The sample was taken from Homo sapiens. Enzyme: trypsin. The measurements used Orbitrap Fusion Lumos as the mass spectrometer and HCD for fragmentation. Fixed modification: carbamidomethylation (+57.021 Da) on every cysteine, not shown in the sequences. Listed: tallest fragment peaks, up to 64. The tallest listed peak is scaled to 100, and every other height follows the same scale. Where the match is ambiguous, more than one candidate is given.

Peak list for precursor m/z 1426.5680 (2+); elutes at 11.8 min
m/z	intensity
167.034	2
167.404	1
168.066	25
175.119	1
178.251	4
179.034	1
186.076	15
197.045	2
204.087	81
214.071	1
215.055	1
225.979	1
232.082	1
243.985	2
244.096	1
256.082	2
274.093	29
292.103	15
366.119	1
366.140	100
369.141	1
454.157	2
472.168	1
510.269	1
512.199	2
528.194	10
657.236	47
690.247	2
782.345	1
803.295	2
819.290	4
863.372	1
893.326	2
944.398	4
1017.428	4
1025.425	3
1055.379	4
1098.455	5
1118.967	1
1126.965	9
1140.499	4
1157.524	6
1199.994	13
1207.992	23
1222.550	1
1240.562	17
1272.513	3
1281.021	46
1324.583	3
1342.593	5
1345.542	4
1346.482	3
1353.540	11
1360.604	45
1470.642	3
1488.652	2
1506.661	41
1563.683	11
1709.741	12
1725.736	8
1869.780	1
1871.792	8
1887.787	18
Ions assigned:
  366.14 ox HexHexNAc
  204.09 ox HexNAc
  657.24 ox HexHexNAcNeuAc
  1360.60 Y1
  1506.66 Y1+Fuc
  274.09 ox NeuAc-H2O
  168.07 ox HexNAc-2H2O
  1887.79 Y4
  292.10 ox NeuAc
  186.08 ox HexNAc-H2O
  1709.74 Y2+Fuc
  1563.68 Y2
  528.19 ox Hex2HexNAc
  1725.74 Y3
  1157.52 Y0
  944.40 Y4²⁺
  1025.43 Y5²⁺
  512.20 ox HexHexNAcFuc
  863.37 Y3²⁺
  510.27 y4
  782.35 Y2²⁺
  175.12 y1
  369.14 b3-H2O
Top candidate: EEQFN[Glycan:HexNAc3Hex4Fuc1NeuAc1]STFR
Confidence: 90%
Modified residues: an N-glycan of composition HexNAc3Hex4Fuc1NeuAc1 on N5 | Elemental formula: C115H178N18O65 | Calculated mass: 2851.1176 Da | Error: +1.3 ppm | Cleavages seen: 2 of 8 | Organism: Homo sapiens | Order not shown by the fragments: E1-N5, S6-F8